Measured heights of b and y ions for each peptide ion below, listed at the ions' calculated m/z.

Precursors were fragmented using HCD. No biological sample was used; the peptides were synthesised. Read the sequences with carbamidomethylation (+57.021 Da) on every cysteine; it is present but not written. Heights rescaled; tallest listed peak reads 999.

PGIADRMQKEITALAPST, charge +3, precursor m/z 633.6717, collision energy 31
{120.066, 260} [y1]
{155.081, 110} [b2]
{207.098, 100} [y2]
{268.166, 140} [b3]
{304.150, 999} [y3]
{339.203, 40} [b4]
{375.187, 100} [y4]
{454.230, 50} [b5]
{499.266, 40} [b9^2+]
{563.787, 60} [b10^2+]
{620.329, 90} [b11^2+]
{670.853, 90} [b12^2+]
{706.372, 310} [b13^2+]
{741.371, 50} [b7]
{762.914, 220} [b14^2+]
{798.432, 450} [b15^2+]
{869.430, 130} [b8]
{890.475, 40} [b17^2+]
{997.525, 50} [b9]
{1126.567, 50} [b10]
{1239.651, 40} [b11]

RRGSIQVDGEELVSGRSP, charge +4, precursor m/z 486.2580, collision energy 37
{116.071, 50} [y1]
{203.103, 40} [y2]
{252.132, 20} [y5^2+]
{301.666, 20} [y6^2+]
{349.706, 60} [b6^2+]
{359.204, 10} [y3]
{399.241, 30} [b7^2+]
{416.225, 150} [y4]
{456.754, 559} [b8^2+]
{457.263, 210} [b4]
{485.265, 120} [b9^2+]
{503.257, 759} [y5]
{549.786, 450} [b10^2+]
{602.326, 260} [y6]
{614.307, 999} [b11^2+]
{670.849, 150} [b12^2+]
{698.406, 10} [b6]
{715.410, 30} [y7]
{1098.565, 10} [b10]

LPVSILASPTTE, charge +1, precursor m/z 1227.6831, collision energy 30
{211.144, 190} [b2]
{310.213, 262} [b3]
{397.245, 904} [b4]
{447.209, 951} [y4]
{510.329, 999} [b5]
{534.241, 476} [y5]
{623.413, 678} [b6]
{694.450, 523} [b7]
{781.482, 262} [b8]